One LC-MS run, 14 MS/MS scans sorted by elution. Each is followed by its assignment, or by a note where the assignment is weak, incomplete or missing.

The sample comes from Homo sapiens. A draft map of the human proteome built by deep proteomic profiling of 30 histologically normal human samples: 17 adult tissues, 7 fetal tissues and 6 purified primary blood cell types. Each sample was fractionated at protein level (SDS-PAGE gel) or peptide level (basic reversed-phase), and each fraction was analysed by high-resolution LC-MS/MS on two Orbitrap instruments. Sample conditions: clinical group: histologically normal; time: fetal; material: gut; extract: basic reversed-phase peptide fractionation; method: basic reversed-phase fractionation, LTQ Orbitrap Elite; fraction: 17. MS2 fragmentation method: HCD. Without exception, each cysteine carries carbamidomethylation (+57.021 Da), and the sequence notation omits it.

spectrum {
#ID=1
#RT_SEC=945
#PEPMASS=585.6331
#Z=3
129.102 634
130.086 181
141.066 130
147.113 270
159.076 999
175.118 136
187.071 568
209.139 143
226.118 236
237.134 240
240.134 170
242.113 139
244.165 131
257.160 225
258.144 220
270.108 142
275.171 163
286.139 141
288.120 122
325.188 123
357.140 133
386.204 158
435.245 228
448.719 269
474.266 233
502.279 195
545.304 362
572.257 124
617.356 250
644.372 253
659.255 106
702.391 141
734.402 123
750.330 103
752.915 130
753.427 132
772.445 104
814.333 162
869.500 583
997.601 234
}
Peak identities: y(1) +K (147.113) | y(2) +Q (275.171) | y(4) +AQ (474.266) | y(5) +A (545.304) | y(6) +V (644.372) | y(8)^2 +PQ (435.245) | y(11)^2 +HVK (617.356) | b(2) +DA (187.071) | b(3) +T (288.120) | y(1)-H2O (129.102) | y(1)-NH3 (130.086) | y(2)-H2O (257.160) | y(2)-NH3 (258.144) | y(3)-NH3 (386.204) | b(3)-H2O (270.108) | b(4)-H2O (357.140) | a(2) (159.076) | internal HV-CO (209.139) | internal PQ (226.118) | internal HV (237.134) | internal PQV (325.188)
Candidate: DATSM[+15.9949]HVKPQVAAQQK
Certainty: confident

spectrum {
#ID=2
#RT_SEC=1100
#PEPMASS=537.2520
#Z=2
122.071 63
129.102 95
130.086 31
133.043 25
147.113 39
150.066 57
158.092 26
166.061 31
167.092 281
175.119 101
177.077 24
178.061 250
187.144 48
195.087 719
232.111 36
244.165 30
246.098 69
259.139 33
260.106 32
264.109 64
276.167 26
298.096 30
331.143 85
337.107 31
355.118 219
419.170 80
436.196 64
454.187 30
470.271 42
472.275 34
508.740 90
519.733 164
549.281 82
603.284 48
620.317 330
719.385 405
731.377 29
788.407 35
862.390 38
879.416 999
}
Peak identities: y(1) +R (175.119) | y(2) +T (276.167) | y(3) +C (436.196) | y(4) +L (549.281) | y(5) +A (620.317) | y(6) +V (719.385) | y(7) +C (879.416) | y(8)^2 +H (508.740) | b(2) +GH (195.087) | b(3) +C (355.118) | b(4) +V (454.187) | y(1)-NH3 (158.092) | y(2)-NH3 (259.139) | y(3)-NH3 (419.170) | y(5)-NH3 (603.284) | y(7)-NH3 (862.390) | b(2)-H2O (177.077) | b(3)-H2O (337.107) | a(2) (167.092) | internal CV-CO (232.111) | internal CV (260.106) | internal HC (298.096) | internal CVA (331.143) | imm(C(cam)) (133.043)
Candidate: GHCVALCTR
Certainty: confident

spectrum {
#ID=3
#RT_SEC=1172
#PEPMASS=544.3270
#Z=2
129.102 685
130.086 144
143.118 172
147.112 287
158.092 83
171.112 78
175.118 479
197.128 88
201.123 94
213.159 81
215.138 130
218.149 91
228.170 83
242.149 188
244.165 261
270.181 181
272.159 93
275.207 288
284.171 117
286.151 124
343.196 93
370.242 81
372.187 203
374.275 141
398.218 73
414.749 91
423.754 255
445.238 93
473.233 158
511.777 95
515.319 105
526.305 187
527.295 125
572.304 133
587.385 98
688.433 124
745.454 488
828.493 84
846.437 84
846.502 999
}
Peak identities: y(1) +K (147.112) | y(2) +K (275.207) | y(3) +V (374.275) | y(5) +NV (587.385) | y(6) +T (688.433) | y(7) +G (745.454) | y(8) +T (846.502) | y(8)^2 (423.754) | b(3) +AGI (242.149) | b(4) +T (343.196) | y(1)-H2O (129.102) | y(1)-NH3 (130.086) | y(8)-H2O (828.493) | y(8)-H2O^2 (414.749) | internal GI-CO (143.118) | internal GI (171.112) | internal IT-H2O (197.128) | internal IT (215.138) | internal VK (228.170) | internal GIT (272.159) | internal GTNV (372.187)
Candidate: AGITGTNVVKK
Certainty: confident

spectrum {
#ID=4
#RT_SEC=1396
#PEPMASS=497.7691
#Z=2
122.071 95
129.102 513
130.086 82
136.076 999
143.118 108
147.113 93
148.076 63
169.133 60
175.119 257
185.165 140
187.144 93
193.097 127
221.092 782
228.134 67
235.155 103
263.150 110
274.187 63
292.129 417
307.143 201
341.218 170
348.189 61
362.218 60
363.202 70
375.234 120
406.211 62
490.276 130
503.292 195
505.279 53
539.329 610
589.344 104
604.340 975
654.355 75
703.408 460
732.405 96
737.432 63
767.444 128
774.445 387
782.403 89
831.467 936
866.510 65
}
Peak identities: y(1) +R (175.119) | y(2) +V (274.187) | y(3) +T (375.234) | y(4) +Q (503.292) | y(5) +T (604.340) | y(6) +V (703.408) | y(7) +A (774.445) | y(8) +G (831.467) | b(2) +YG (221.092) | b(3) +A (292.129) | a(2) (193.097) | internal GAV (228.134) | imm(Y) (136.076)
Candidate: YGAVTQTVR
Certainty: confident

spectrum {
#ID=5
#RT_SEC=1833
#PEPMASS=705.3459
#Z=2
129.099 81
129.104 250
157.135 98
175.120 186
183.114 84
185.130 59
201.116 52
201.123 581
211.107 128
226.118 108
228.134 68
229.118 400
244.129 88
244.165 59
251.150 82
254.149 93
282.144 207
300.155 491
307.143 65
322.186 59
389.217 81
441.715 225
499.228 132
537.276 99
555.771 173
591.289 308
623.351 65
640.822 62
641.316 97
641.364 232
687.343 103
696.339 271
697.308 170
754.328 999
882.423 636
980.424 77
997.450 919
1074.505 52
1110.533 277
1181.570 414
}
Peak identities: y(1) +R (175.120) | y(2) +F (322.186) | y(4) +SQ (537.276) | y(5) +C (697.308) | y(6) +G (754.328) | y(7) +K (882.423) | y(7)^2 (441.715) | y(8) +D (997.450) | y(8)^2 (499.228) | y(9) +L (1110.533) | y(9)^2 (555.771) | y(10) +A (1181.570) | y(10)^2 (591.289) | y(11)^2 +V (640.822) | b(2) +EV (229.118) | b(3) +A (300.155) | y(8)-NH3 (980.424) | b(2)-H2O (211.107) | b(3)-H2O (282.144) | a(2) (201.123) | precursor-H2O^2 (696.339) | internal AL-CO (157.135) | internal AL (185.130) | internal DK (244.129)
Candidate: EVALDKGCSQFR
Certainty: confident

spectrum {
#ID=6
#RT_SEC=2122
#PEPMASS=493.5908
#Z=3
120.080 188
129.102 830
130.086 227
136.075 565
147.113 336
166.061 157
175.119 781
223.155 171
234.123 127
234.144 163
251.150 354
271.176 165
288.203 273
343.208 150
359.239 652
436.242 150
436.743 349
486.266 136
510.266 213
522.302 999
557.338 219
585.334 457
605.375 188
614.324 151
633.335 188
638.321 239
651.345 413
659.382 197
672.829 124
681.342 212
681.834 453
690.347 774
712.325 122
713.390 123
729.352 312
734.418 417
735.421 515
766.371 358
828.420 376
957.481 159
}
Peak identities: y(1) +R (175.119) | y(2) +L (288.203) | y(3) +A (359.239) | y(4) +Y (522.302) | y(5) +E (651.345) | y(6) +D (766.371) | y(11)^2 (690.347) | b(3) +VSR (343.208) | b(5) +LE (585.334) | b(6) +Q (713.390) | b(7) +D (828.420) | y(2)-NH3 (271.176) | y(5)-H2O (633.335) | y(10)-NH3^2 (638.321) | y(11)-H2O^2 (681.342) | y(11)-NH3^2 (681.834) | a(5) (557.338) | internal SRLE (486.266) | imm(Y) (136.075)
Candidate: VSRLEQDEYALR
Certainty: confident

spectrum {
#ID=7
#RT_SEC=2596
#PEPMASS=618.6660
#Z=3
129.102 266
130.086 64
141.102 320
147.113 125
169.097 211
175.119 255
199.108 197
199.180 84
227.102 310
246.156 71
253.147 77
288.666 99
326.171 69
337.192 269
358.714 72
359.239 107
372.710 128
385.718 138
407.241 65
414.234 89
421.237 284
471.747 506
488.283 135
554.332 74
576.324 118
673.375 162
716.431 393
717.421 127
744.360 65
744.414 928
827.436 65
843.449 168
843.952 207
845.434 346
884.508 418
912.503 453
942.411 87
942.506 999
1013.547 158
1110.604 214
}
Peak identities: y(1) +R (175.119) | y(2) +A (246.156) | y(3) +L (359.239) | y(4) +E (488.283) | y(7) +EVE (845.434) | y(8)^2 +P (471.747) | y(16)^2 (843.449) | b(2) +AP (169.097) | b(6) (576.324) | b(6)^2 (288.666) | b(7) +P (673.375) | b(7)^2 (337.192) | b(8) +A (744.414) | b(8)^2 (372.710) | b(9)^2 +P (421.237) | b(10) +A (912.503) | a(2) (141.102) | a(10) (884.508) | internal PE-CO (199.108) | internal PE (227.102) | internal PEV (326.171) | y(16)^2 iso1 (843.952)
Candidate: APPRGPPAPAPEVEELAR
Certainty: confident

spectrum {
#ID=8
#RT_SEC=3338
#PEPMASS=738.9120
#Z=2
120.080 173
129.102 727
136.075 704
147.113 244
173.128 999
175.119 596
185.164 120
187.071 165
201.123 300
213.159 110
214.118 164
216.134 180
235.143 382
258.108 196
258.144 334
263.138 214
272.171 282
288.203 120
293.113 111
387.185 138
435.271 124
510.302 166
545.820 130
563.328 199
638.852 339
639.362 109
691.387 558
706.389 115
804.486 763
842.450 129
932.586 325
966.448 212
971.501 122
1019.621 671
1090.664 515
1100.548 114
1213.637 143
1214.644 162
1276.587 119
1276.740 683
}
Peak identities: y(1) +R (175.119) | y(2) +L (288.203) | y(3) +F (435.271) | y(4) +Q (563.328) | y(5) +Q (691.387) | y(8)^2 +SKL (510.302) | y(9)^2 +A (545.820) | y(11)^2 +GE (638.852) | b(2) +SL (201.123) | b(3) +G (258.144) | b(4) +E (387.185) | a(2) (173.128) | internal GE (187.071) | internal SK (216.134) | internal GEA (258.108) | imm(F) (120.080)
Candidate: SLGEASKLQQFLR
Certainty: confident

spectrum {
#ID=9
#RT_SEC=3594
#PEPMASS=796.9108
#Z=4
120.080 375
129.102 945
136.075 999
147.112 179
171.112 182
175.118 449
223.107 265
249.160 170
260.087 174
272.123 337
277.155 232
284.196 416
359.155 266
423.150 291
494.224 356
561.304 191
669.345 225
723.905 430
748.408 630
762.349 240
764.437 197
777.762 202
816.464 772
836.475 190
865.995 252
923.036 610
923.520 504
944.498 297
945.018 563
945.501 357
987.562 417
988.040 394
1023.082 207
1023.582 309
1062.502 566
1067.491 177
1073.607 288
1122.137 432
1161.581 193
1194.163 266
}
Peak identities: y(1) +R (175.118) | y(12)^2 (723.905) | y(14)^2 +GK (816.464) | y(15)^2 +V (865.995) | y(20)^3 (748.408) | b(4) (423.150) | a(2) (223.107) | internal SDG (260.087) | internal DGV (272.123) | internal SDGV (359.155) | imm(Y) (136.075)
Candidate: YSDGVLYGSPTAENVGKPTIIEITAYNRR
Certainty: fairly confident

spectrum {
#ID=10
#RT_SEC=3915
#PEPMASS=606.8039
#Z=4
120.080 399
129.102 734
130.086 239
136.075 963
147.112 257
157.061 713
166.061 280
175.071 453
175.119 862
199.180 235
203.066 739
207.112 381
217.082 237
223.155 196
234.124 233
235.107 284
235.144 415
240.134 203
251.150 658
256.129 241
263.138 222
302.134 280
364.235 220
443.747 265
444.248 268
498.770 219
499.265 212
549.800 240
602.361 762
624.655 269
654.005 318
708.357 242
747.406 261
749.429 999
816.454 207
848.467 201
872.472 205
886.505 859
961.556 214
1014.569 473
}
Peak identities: y(1) +R (175.119) | y(5) (602.361) | y(6) +F (749.429) | y(7)^2 +H (443.747) | y(16)^3 (654.005) | y(17)^3 +Y (708.357) | b(2) +SD (203.066) | b(3) +V (302.134) | y(8)-H2O^2 (498.770) | y(8)-NH3^2 (499.265) | a(2) (175.071) | internal YA-CO (207.112) | internal YA (235.107) | internal VY-CO (235.144) | internal VY (263.138) | imm(F) (120.080) | imm(Y) (136.075) | y(7)^2 iso1 (444.248)
Candidate: SDVYAQEKQDFVQHFSQIVR
Certainty: fairly confident

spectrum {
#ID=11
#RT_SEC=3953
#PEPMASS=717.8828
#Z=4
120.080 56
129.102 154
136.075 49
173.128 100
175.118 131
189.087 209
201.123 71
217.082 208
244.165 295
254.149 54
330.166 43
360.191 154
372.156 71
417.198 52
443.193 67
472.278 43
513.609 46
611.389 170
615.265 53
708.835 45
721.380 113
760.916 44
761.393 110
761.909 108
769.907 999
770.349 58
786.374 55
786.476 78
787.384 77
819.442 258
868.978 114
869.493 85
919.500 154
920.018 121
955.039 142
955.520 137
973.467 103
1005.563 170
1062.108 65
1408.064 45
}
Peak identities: y(1) +R (175.118) | y(12)^2 (721.380) | y(13)^2 +P (769.907) | y(13)^3 (513.609) | y(14)^2 +V (819.442) | y(15)^2 +V (868.978) | y(16)^2 +T (919.500) | b(2) +SE (217.082) | y(13)-NH3^2 (761.393) | b(6)-H2O (615.265) | a(2) (189.087) | internal LS-CO (173.128) | internal LS (201.123) | internal TDL (330.166) | internal TDLS (417.198)
Candidate: SETDLSLLTATVVPPSGREEPCLLKR
Certainty: fairly confident

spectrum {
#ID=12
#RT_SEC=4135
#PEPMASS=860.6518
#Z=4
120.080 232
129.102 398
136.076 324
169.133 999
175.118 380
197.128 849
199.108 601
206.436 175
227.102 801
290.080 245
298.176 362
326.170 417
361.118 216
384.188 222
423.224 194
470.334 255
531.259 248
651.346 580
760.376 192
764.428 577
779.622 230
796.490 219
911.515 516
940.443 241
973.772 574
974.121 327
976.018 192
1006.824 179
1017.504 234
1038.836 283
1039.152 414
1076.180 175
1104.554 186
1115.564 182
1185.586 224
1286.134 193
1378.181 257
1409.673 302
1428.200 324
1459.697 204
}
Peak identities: y(1) +R (175.118) | y(5) (651.346) | y(6) +I (764.428) | b(2) +VP (197.128) | b(3) +E (326.170) | b(4) +P (423.224) | a(2) (169.133) | a(3) (298.176) | internal CEA (361.118) | imm(F) (120.080) | imm(Y) (136.076)
Candidate: VPEPVTSCEAYEEDRETFM[+15.9949]NKFIYEIAR
Certainty: fairly confident

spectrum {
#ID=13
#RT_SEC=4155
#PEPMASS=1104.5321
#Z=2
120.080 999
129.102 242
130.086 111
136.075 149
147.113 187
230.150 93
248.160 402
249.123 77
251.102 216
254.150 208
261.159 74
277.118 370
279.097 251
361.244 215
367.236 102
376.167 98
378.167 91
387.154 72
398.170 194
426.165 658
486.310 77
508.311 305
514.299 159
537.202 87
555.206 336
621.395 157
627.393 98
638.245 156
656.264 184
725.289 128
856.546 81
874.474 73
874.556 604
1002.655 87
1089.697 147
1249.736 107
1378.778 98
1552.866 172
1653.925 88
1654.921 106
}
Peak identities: y(1) +K (147.113) | y(2) +T (248.160) | y(3) +L (361.244) | y(4) +F (508.311) | y(5) +I (621.395) | b(2) +DY (279.097) | b(3) +F (426.165) | b(4) +E (555.206) | y(1)-H2O (129.102) | y(1)-NH3 (130.086) | y(2)-H2O (230.150) | b(4)-H2O (537.202) | b(5)-H2O (638.245) | a(2) (251.102) | a(3) (398.170) | internal FE-CO (249.123) | internal PGV (254.150) | internal IF (261.159) | internal FE (277.118) | internal PGVI (367.236) | internal CSK (376.167) | internal FET (378.167) | internal PGVIF (514.299) | imm(F) (120.080) | imm(Y) (136.075)
Candidate: DYFETSSQ[+0.9840]CSKPGVIFLTK
Certainty: leaning
Not ruled out: DYFETSSQCSKPGVIFLTK isolated at M+1 - doubtful

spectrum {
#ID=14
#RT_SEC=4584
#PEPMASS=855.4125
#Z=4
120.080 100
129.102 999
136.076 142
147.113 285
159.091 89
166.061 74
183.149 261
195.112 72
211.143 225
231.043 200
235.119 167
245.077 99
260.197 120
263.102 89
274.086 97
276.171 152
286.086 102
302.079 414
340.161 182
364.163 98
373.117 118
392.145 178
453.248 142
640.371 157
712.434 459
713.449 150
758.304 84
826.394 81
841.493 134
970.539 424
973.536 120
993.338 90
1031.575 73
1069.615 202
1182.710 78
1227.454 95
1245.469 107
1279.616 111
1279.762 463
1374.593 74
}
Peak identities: y(1) +K (147.113) | y(2) +I (260.197) | y(6) (712.434) | y(7) +E (841.493) | y(8) +E (970.539) | y(9) +V (1069.615) | y(11)^2 +PL (640.371) | y(16)^2 (973.536) | b(12) (1374.593) | y(1)-H2O (129.102) | internal PHE (364.163) | internal PQNL (453.248) | imm(F) (120.080) | imm(Y) (136.076)
Candidate: CAAADPHECYAKVFDEFKPLVEEPQNLIK
Certainty: fairly confident